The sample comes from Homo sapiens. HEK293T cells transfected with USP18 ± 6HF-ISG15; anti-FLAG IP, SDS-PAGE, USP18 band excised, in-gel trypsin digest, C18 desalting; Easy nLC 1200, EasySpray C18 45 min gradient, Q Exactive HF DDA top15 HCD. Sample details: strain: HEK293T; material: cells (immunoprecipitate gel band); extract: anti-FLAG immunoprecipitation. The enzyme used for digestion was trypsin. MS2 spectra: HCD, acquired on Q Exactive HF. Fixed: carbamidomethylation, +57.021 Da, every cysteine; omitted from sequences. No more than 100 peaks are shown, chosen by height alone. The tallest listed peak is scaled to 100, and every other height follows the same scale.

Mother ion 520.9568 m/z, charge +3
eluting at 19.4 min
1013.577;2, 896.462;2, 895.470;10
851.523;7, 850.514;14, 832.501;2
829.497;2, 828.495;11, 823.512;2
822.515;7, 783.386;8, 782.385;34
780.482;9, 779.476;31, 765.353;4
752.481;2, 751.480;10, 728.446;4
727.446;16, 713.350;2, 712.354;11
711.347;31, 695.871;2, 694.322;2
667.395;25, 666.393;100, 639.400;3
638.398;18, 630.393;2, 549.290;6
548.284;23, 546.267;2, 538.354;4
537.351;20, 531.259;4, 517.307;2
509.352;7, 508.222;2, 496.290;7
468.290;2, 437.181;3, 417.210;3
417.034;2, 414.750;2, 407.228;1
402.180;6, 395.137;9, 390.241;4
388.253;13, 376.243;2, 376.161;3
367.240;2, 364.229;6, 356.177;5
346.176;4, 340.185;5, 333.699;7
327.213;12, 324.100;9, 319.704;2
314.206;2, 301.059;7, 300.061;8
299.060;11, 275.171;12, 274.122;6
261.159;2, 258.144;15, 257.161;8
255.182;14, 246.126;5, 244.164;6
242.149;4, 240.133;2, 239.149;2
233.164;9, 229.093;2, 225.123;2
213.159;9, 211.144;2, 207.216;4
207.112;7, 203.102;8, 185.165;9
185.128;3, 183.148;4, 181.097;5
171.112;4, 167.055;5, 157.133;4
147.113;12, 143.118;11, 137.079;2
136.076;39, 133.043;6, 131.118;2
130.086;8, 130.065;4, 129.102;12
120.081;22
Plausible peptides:
1. AVRPLELAYCLQK: 99%
Modified residues: only the fixed ones
Error: -0.5 ppm
Share of listed intensity explained: 75%
Cleavages seen: 10 of 12
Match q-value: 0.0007
From protein: Ubl carboxyl-terminal hydrolase 18 (USP18, Q9UMW8)
Residues: 117-129
Order not fixed by the main ion series: A1-V2, P4-L5
Fragment matches:
129.10	y1-H2O
130.09	y1-NH3
133.04	imm(C(cam))
136.08	imm(Y)
137.08	imm(Y) 13C
143.12	a2
147.11	y1
157.13	int. LA-CO
171.11	b2
183.15	int. PL-CO
185.13	int. LA
211.14	int. PL
242.15	int. LQ
246.13	int. CL-CO
257.16	y2-H2O
258.14	y2-NH3
274.12	int. CL
275.17	y2
324.10	int. YC
327.21	b3
333.70	b6 2+
340.19	int. PLE
356.18	y5 2+
388.25	y3
390.24	b7 2+
395.14	int. AYC
402.18	int. CLQ
437.18	int. YCL
496.29	int. RPLE
508.22	int. LAYC
509.35	a5
531.26	y4-NH3
537.35	b5
538.35	b5 13C
548.28	y4
549.29	y4 13C
638.40	a6
639.40	a6 13C
666.39	b6
667.40	b6 13C
694.32	y5-NH3
695.87	y11 2+
711.35	y5
712.35	y5 13C
751.48	a7
752.48	a7 13C
765.35	y6-NH3
779.48	b7
780.48	b7 13C
782.39	y6
783.39	y6 13C
822.52	a8
823.51	a8 13C
832.50	b8-H2O
850.51	b8
851.52	b8 13C
895.47	y7
1013.58	b9